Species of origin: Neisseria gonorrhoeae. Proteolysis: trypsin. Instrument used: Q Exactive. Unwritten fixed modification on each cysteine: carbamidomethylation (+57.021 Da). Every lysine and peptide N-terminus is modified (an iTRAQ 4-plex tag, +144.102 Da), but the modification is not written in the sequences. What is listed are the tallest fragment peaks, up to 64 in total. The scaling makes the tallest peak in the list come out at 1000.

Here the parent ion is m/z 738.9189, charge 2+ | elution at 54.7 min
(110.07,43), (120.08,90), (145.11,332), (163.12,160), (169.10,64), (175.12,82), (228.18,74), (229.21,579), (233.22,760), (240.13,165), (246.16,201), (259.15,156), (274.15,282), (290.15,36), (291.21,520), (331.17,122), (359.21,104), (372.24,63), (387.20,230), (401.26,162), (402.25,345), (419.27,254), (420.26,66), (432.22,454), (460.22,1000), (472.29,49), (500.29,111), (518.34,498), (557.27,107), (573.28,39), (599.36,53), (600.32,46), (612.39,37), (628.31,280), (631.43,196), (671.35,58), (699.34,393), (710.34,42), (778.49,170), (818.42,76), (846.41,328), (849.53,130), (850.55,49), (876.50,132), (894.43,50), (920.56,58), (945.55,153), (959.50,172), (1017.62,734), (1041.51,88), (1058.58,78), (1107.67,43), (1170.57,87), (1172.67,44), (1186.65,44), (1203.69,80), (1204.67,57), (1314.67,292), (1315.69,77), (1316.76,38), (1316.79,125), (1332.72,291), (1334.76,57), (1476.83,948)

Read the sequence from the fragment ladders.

A precursor at m/z 738.9189 with charge 2+ means a neutral mass of 1475.823 Da.

Take water plus a proton (19.018) as the start and read the y series from the C-terminus:
y1 291.21: +272.19 = K(+144.10)
y2 419.27: +128.06 = Q
y3 518.34: +99.07 = V
y4 631.43: +113.09 = L/I
y5 778.49: +147.06 = F
y6 849.53: +71.04 = A
y7 920.56: +71.03 = A
y8 1017.62: +97.06 = P
y 1203.69: +186.07 = a gap that fits W, or A + D, or E + G (order open)
Final y -> MH+: 273.14 = E with the terminal +144.10

From the N-terminus, the b series, with one proton (1.007) as its origin:
b1 274.15: +273.14 = E with the terminal +144.10
b2 331.17: +57.02 = G
b3 460.22: +129.05 = E
b4 557.27: +97.05 = P
b5 628.31: +71.04 = A
b6 699.34: +71.03 = A
b7 846.41: +147.07 = F
b8 959.50: +113.09 = L/I
Remaining mass between the last b ion and MH+ - H2O: 499.32 = an open gap

EGEPAAFIVQK is the matched peptide, and its calculated mass is 1475.823 Da. Caveat: nothing in these steps tells L from I.

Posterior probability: 99%
Identified fragments: 120.08 F immonium | 145.11 whole tag | 169.10 internal PA | 240.13 internal PAA | 246.16 a1 | 274.15 b1 | 290.15 internal AAF | 291.21 y1 | 331.17 b2 | 387.20 internal PAAF | 401.26 y2-H2O | 402.25 y2-NH3 | 419.27 y2 | 432.22 a3 | 460.22 b3 | 500.29 internal PAAFI | 518.34 y3 | 557.27 b4 | 599.36 internal PAAFIV | 628.31 b5 | 631.43 y4 | 671.35 a6 | 699.34 b6 | 778.49 y5 | 846.41 b7 | 849.53 y6 | 920.56 y7 | 959.50 b8 | 1017.62 y8 | 1203.69 y10 | 1476.83 parent